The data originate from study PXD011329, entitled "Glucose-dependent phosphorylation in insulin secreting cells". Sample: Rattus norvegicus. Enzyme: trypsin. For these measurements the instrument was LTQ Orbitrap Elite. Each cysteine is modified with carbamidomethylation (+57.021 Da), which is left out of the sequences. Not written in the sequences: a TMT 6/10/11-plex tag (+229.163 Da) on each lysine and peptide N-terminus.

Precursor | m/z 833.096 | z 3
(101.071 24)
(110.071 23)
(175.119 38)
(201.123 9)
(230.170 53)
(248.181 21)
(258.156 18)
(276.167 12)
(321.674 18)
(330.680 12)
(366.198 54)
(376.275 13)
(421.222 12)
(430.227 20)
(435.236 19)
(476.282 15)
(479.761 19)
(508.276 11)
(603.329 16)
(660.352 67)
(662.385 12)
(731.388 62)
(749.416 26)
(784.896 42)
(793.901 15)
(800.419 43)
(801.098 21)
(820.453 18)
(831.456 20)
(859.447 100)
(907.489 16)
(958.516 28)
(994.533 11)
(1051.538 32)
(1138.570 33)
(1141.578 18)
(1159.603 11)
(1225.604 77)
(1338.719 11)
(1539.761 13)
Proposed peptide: AASGSGAQVGGSISSGSSASSVTVTR
Conf.: 99%
Chemical formula: C97[13C]4H174N31[15N]O41 | Calculated mass: 2496.2619 Da | Matched intensity: 65% | Backbone bonds with an ion: 15 of 25 | Taxon: Rattus norvegicus | Observed mass: 2496.266 Da
Ion assignments:
101.071  Imm-Q
175.119  y1
201.123  internal-SI
230.170  cleaved tag
258.156  y2-H2O
276.167  y2
476.282  y4
603.329  b5
660.352  b6
662.385  y6
731.388  b7
749.416  y7
820.453  y8
831.456  a8
859.447  b8
907.489  y9
958.516  b9
1051.538  y11
1138.570  y12
1141.578  b12-H2O
1225.604  y13
1539.761  y17